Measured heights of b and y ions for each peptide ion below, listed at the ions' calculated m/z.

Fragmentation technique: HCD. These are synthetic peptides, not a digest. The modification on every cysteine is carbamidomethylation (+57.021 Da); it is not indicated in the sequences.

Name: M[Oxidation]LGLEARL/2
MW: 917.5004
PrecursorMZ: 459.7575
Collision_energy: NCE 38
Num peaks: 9
132.102 5 y1
261.127 20 b2
288.203 4 y2
318.148 7 b3
359.240 47 y3
488.283 34 y4
601.367 15 y5
658.388 100 y6
771.472 19 y7

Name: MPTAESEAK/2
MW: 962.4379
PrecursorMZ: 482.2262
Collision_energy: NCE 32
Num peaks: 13
147.113 15 y1
218.150 22 y2
229.101 7 b2
317.656 2 y6++
330.148 8 b3
347.193 2 y3
368.180 2 y7++
416.706 100 y8++
434.225 13 y4
563.267 13 y5
634.304 38 y6
735.352 68 y7
832.405 68 y8

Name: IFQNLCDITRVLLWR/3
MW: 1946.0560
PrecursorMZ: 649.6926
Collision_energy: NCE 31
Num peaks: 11
175.119 10 y1
261.160 14 b2
421.772 2 y6++
528.837 11 y8++
586.351 9 y9++
587.366 3 y4
666.366 31 y10++
722.908 15 y11++
779.930 83 y12++
843.959 100 y13++
917.493 46 y14++

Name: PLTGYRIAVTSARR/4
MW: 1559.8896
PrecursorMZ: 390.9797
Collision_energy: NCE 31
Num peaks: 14
175.119 13 y1
211.144 4 b2
245.148 2 y4++
295.672 3 y5++
345.206 2 y6++
380.725 4 y7++
417.242 12 y11+++
437.267 6 y8++
450.925 100 y12+++
488.620 94 y13+++
489.289 30 y4
590.337 4 y5
625.360 5 y11++
675.884 7 y12++

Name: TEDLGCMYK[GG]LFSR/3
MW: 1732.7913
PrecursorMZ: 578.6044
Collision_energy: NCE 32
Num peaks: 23
175.119 15 y1
231.098 48 b2
262.151 35 y2
346.124 41 b3
382.724 8 y5++
409.219 71 y3
459.209 4 b4
464.256 12 y6++
516.230 2 b5
522.303 100 y4
529.776 10 y7++
609.792 16 y8++
638.302 27 y9++
676.261 4 b6
694.844 9 y10++
752.358 15 y11++
764.441 70 y5
807.301 3 b7
816.879 3 y12++
927.505 79 y6
1058.545 51 y7
1218.576 11 y8
1275.597 27 y9

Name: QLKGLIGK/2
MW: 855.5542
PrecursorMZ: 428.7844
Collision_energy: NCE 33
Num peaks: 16
147.113 72 y1
204.134 100 y2
242.150 12 b2
244.166 3 y5++
308.213 8 y6++
317.218 25 y3
364.755 6 y7++
370.245 3 b3
427.266 3 b4
430.302 6 y4
487.324 51 y5
540.350 6 b5
615.419 58 y6
653.434 3 b6
710.456 6 b7
728.503 8 y7

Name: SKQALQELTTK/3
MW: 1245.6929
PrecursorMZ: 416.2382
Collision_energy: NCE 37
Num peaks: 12
147.113 70 y1
216.134 39 b2
248.160 93 y2
264.661 2 b5++
344.193 36 b3
349.208 96 y3
415.230 100 b4
462.292 40 y4
528.314 26 b5
591.335 42 y5
656.373 2 b6
719.393 14 y6

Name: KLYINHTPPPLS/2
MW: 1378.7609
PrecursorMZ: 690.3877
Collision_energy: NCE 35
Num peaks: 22
106.050 2 y1
110.071 14 Imm-H
219.134 5 y2
242.186 8 b2
316.187 31 y3
385.221 5 b6++
405.250 21 b3
413.239 100 y4
435.745 7 b7++
484.272 17 b8++
510.292 91 y5
518.334 5 b4
532.798 41 b9++
581.324 11 b10++
611.340 4 y6
632.377 3 b5
637.866 2 b11++
769.436 7 b6
870.483 19 b7
967.536 4 b8
1064.589 2 b9
1138.589 1 y10

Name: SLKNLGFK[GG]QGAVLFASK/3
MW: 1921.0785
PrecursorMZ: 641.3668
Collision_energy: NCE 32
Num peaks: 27
147.113 14 y1
201.123 12 b2
234.145 28 y2
305.182 28 y3
329.218 3 b3
443.261 23 b4
452.250 50 y4
501.790 5 b8++
556.345 23 b5
565.334 37 y5
565.819 3 b9++
581.833 13 y10++
613.367 13 b6
629.849 2 b11++
655.367 6 y11++
664.403 21 y6
683.878 3 y12++
735.440 18 y7
740.420 8 y13++
760.435 27 b7
792.461 100 y8
797.441 5 y14++
861.489 22 y15++
920.520 43 y9
1002.573 5 b8
1162.658 6 y10
1366.748 3 y12

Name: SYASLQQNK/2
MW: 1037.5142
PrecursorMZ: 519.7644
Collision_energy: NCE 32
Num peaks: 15
147.113 3 y1
251.103 55 b2
261.156 11 y2
315.682 1 y5++
322.140 12 b3
359.198 1 y6++
389.214 13 y3
409.172 2 b4
476.248 2 y8++
517.273 15 y4
630.357 18 y5
717.389 54 y6
788.426 100 y7
892.416 1 b8
951.489 2 y8

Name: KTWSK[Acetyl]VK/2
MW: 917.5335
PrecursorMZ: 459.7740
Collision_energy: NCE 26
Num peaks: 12
147.113 13 y1
230.150 8 b2
246.181 4 y2
345.203 1 y5++
395.727 2 y6++
416.229 1 b3
416.287 5 y3
503.319 20 y4
673.367 5 b5
689.398 70 y5
772.435 21 b6
790.446 100 y6

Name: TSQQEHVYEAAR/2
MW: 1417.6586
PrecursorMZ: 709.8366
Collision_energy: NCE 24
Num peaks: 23
175.119 21 y1
189.087 5 b2
246.156 12 y2
317.146 9 b3
317.193 43 y3
423.217 5 y7++
445.204 22 b4
446.236 18 y4
551.767 17 y9++
574.247 35 b5
609.299 76 y5
615.797 81 y10++
659.313 49 y11++
708.367 51 y6
711.306 41 b6
810.374 53 b7
845.426 100 y7
973.437 14 b8
974.469 57 y8
1102.528 49 y9
1173.517 9 b10
1230.586 8 y10
1244.554 15 b11

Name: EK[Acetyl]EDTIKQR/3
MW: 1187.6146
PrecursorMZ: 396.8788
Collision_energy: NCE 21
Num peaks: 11
175.119 1 y1
216.140 2 y3++
272.682 3 y4++
300.155 2 b2
303.178 4 y2
323.206 20 y5++
380.719 40 y6++
431.272 10 y3
445.241 100 y7++
530.293 8 y8++
544.357 1 y4

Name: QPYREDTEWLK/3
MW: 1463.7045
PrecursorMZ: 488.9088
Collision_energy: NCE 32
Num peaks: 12
147.113 100 y1
260.197 44 y2
446.276 41 y3
538.772 35 y8++
575.319 23 y4
620.304 21 y9++
659.807 17 b10++
668.830 4 y10++
674.326 4 b5
676.366 34 y5
791.393 13 y6
920.436 3 y7